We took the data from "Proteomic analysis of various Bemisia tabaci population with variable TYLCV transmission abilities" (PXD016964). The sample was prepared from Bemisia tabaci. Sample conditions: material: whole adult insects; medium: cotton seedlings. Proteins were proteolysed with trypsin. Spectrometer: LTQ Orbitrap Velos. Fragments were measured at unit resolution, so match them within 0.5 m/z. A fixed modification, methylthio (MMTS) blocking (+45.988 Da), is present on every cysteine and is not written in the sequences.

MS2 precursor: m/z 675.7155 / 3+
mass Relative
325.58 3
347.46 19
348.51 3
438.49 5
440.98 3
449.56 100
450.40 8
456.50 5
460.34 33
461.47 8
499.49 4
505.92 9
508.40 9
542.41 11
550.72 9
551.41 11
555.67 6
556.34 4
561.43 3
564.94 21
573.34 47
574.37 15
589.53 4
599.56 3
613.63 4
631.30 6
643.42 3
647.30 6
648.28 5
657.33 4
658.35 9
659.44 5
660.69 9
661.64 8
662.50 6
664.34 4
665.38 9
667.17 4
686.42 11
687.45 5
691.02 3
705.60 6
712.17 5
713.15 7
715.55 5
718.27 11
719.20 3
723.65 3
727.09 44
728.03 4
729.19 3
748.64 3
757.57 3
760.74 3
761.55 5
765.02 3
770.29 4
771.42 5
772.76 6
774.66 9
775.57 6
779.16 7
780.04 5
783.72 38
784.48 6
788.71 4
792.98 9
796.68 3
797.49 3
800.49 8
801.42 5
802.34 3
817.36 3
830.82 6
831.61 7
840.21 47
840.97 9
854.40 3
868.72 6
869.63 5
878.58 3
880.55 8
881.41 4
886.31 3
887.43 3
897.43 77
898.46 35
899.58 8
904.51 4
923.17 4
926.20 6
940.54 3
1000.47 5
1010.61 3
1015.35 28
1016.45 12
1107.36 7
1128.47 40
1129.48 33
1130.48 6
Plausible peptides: {"KTLLSDIDELPNIIIGDR": "firm, 99%"}
Modifications: none; Precursor mass error: +4.6 ppm; Matched intensity: 60%; Source protein: CRAL-TRIO domain-containing protein (BEMITA_LOCUS9751, A0A9P0CE79); Taxon: Bemisia tabaci; Observed mass: 2024.125 Da; Order not shown by the fragments: K1-D6, D8-E9, G16-R18
Matched peaks: y8^2 at 449.56 | y8 at 897.43 | y5 at 573.34 | b15^2 at 840.21 | b13^2 at 727.09 | b10 at 1128.47 | b14^2 at 783.72 | y4 at 460.34 | b10 iso1 at 1129.48 | b9 at 1015.35 | b10^2 at 564.94 | y5 iso1 at 574.37 | b9 iso1 at 1016.45 | y6 at 686.42 | b9^2 at 508.40 | b14-H2O^2 at 774.66 | y9^2 at 505.92 | b6 at 658.35 | y8-NH3 at 880.55 | y7 at 800.49 | y4 iso1 at 461.47 | y6 iso1 at 687.45 | b7 at 771.42 | y7 iso1 at 801.42 | b6 iso1 at 659.44 | y8-NH3 iso1 at 881.41 | y9 at 1010.61